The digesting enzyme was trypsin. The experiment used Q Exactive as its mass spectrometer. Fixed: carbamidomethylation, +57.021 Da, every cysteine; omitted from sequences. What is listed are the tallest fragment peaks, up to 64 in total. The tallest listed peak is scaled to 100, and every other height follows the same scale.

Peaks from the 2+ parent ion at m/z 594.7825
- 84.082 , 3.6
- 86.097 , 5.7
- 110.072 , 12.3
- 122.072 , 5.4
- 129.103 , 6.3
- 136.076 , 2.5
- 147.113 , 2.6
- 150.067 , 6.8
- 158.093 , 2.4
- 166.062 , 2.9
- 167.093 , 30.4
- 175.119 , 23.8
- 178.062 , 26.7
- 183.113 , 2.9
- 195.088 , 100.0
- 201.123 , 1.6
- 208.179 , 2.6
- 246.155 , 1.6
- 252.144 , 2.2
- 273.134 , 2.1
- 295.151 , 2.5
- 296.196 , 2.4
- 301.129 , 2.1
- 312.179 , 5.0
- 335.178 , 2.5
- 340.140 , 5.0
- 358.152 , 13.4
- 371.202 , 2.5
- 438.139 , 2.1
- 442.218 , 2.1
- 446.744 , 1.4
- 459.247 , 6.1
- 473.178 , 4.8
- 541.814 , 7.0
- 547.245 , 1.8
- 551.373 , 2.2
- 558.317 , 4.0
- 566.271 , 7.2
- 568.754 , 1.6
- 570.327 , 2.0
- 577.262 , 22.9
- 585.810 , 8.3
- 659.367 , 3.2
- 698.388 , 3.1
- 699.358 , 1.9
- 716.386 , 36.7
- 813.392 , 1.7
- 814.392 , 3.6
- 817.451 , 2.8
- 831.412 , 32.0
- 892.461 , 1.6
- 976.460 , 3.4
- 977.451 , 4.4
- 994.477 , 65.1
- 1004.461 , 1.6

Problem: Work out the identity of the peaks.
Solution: y_1 +R 175.119, y_2 +H 312.179, y_3 +F 459.247, y_4 +V 558.317, y_5 +T 659.367, y_6 +G 716.386, y_7 +D 831.412, y_8 +Y 994.477, y_9^2+ +H 566.271, b_2 +GH 195.088, b_3 +Y 358.152, b_4 +D 473.178, y_1-NH3 158.093, y_2-NH3 295.151, y_3-NH3 442.218, y_6-NH3 699.358, y_7-NH3 814.392, y_8-H2O 976.460, y_8-NH3 977.451, b_3-H2O 340.140, a_2 167.093, int(TV-H2O) 183.113, int(TV) 201.123, int(HY-CO) 273.134, int(HY) 301.129, immonium H 110.072, immonium Y 136.076

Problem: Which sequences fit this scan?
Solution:
- GHYDGTVFHR (prob. 99%)

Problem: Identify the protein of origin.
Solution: Peptidyl-prolyl cis-trans isomerase (C5615_29465, A0A2S8IFN3, Burkholderia cepacia), residues 34 to 43 (other genes whose proteins hold it: 4).

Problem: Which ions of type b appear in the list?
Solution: b2, b3 and b4.

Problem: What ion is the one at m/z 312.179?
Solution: The ion y_2 gives the peak at m/z 312.179; it corresponds to the last 2 residues (HR), charge 1+.